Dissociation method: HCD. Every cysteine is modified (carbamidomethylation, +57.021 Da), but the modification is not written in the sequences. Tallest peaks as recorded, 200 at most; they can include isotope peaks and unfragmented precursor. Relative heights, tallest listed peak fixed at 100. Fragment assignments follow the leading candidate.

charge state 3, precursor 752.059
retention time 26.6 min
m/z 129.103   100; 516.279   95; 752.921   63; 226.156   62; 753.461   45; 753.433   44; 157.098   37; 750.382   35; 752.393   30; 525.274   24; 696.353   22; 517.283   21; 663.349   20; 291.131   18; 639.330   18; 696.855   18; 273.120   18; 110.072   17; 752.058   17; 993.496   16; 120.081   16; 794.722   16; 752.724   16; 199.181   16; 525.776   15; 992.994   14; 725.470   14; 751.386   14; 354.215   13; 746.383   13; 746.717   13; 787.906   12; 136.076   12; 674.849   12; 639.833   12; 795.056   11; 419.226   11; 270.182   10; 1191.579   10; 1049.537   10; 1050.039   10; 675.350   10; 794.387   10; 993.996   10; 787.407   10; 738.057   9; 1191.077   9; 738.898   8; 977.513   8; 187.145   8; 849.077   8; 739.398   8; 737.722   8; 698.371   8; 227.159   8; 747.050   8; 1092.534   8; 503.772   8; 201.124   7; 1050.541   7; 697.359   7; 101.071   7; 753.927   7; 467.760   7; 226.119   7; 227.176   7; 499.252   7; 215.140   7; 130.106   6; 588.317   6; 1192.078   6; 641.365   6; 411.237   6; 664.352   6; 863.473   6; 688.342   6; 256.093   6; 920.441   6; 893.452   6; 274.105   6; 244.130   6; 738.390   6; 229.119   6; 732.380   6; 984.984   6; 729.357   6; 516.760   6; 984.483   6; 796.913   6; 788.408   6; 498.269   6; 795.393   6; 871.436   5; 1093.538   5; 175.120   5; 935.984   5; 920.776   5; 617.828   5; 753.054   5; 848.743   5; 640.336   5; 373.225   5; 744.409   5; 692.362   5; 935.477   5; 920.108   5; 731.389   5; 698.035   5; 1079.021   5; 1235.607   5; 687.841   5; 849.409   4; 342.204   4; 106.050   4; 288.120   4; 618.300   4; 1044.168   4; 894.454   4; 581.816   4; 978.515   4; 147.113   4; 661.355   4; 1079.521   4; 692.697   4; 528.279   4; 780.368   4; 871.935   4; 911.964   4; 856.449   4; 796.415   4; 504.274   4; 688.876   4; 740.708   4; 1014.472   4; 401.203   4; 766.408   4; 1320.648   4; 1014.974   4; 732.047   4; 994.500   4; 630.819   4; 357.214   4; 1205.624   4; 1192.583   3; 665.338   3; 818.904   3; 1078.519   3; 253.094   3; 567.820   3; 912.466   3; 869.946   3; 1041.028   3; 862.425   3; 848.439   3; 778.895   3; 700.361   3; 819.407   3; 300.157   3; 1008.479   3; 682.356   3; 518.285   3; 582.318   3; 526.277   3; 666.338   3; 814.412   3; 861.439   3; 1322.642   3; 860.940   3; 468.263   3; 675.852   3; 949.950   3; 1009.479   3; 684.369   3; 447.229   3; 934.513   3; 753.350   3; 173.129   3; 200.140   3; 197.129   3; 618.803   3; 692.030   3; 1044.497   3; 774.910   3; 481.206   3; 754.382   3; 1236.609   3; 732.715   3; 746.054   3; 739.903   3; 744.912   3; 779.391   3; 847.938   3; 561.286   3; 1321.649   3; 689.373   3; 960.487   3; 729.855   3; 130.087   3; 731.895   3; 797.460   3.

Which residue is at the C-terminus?
S = serine.

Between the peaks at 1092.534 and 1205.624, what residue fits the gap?
Here the gap is 113.090, a match for leucine or isoleucine (L/I) with its residue mass of 113.084.

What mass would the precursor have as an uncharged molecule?
Neutral mass: 2253.155 Da; formula: (m/z − 1.00728) × 3.

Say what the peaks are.
y1 +S = 106.05, y3 +QG = 291.13, y4 +K = 419.23, y5 +P = 516.28, y6 +F = 663.35, y7 +S = 750.38, y8 +I = 863.47, y9 +N = 977.51, y10 +D = 1092.53, y11 +L = 1205.62, y12 +D = 1320.65, y13 2+ +H = 729.36, y15 2+ +GI = 814.41, y16 2+ +N = 871.44, y17 2+ +K = 935.48, y18 2+ +D = 992.99, b1 +(carb)-I = 157.10, b2 +I = 270.18, b6 = 684.37, b7 +I = 797.46, b8 +H = 934.51, b8 2+ = 467.76, b9 +D = 1049.54, b9 2+ = 525.27, b10 2+ +L = 581.82, b11 2+ +D = 639.33, b12 2+ +N = 696.35, b14 2+ +IS = 796.42, b15 2+ +F = 869.95, y3-H2O = 273.12, y3-NH3 = 274.11, y5-H2O = 498.27, y5-NH3 = 499.25, y9-NH3 = 960.49, y16-H2O 2+ = 862.43, y18-NH3 2+ = 984.48, y19-NH3 2+ = 1041.03, b9-NH3 2+ = 516.76, b11-NH3 2+ = 630.82, b12-NH3 2+ = 687.84, b14-H2O 2+ = 787.41, b15-H2O 2+ = 860.94, a1 = 129.10, a3 = 357.21, parent-H2O 3+ = 746.05, parent-NH3 3+ = 746.38, parent 3+ = 752.06, int(IS-CO) = 173.13, int(IS) = 201.12, int(PK) = 226.16, int(ID) = 229.12, int(DK) = 244.13, int(HD) = 253.09, int(PKQ) = 354.22, int(FPK) = 373.23, int(PKQG) = 411.24, int(HDLD) = 481.21, imm Q = 101.07, imm H = 110.07, imm F = 120.08, a1 13C = 130.11, int(PK) 13C = 227.16, b8 2+ 13C = 468.26, y5 13C = 517.28, y5 13C2 = 518.29, b9 2+ 13C = 525.78, b9 2+ 13C2 = 526.28, b10 2+ 13C = 582.32, b11 2+ 13C = 639.83, b11 2+ 13C2 = 640.34, y6 13C = 664.35, b12-NH3 2+ 13C = 688.34, b12 2+ 13C = 696.86, b12 2+ 13C2 = 697.36, y13 2+ 13C = 729.86, parent-NH3 3+ 13C = 746.72, parent-NH3 3+ 13C2 = 747.05, y7 13C = 751.39, parent 3+ 13C = 752.39, parent 3+ 13C2 = 752.72, parent 3+ 13C3 = 753.05, b14-H2O 2+ 13C = 787.91, b14-H2O 2+ 13C2 = 788.41, b14 2+ 13C = 796.91, b15-H2O 2+ 13C = 861.44, y16 2+ 13C = 871.94, y17 2+ 13C = 935.98, y9 13C = 978.52, y18-NH3 2+ 13C = 984.98, y18 2+ 13C = 993.50, y18 2+ 13C2 = 994.00, y18 2+ 13C3 = 994.50, b9 13C = 1050.54, y10 13C = 1093.54, y12 13C = 1321.65, y12 13C2 = 1322.64

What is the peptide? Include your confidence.
(carb)-IIDKNGIHDLDNISFPKQGS
Confidence: very strong

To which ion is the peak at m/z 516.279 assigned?
The signal at m/z 516.279 corresponds to y5, namely the last 5 residues (PKQGS), charge 1+.